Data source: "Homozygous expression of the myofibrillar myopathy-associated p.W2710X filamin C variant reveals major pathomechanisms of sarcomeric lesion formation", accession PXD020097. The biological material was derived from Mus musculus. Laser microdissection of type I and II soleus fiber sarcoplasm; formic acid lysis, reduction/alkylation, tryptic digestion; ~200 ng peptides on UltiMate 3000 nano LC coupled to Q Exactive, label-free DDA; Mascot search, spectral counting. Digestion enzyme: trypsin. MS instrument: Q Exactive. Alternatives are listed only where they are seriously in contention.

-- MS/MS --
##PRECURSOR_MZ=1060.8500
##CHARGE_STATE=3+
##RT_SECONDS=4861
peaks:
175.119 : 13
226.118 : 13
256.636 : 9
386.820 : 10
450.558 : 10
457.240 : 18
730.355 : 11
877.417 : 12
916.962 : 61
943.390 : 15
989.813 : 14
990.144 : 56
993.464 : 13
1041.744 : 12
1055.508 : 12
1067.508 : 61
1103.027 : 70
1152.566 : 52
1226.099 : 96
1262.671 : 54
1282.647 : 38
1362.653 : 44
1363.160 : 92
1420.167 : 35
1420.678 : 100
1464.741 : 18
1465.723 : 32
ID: VNKDC(cam)IFVAWDRPDSDGGSPITGYLIER [90%]
Mods: carbamidomethylation on C5; Elemental formula: C140H214N38O45S; Calculated monoisotopic mass: 3179.5346 Da; Mass error: -2.0 ppm; Matched intensity: 81%; Bonds covered: 12 of 27; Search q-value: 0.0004; Species: Mus musculus; Precursor neutral mass: 3179.528 Da
Peak assignments:
mz,ion
175.12,y1
1262.67,y12
1464.74,y14
916.96,y17++
1067.51,y19++
1103.03,y20++
1152.57,y21++
1226.10,y22++
1282.65,y23++
1362.65,y24++
1420.17,y25++
989.81,y26+++
457.24,b4
730.36,b6
877.42,b7
1363.16,y24++ isotope
1420.68,y25++ isotope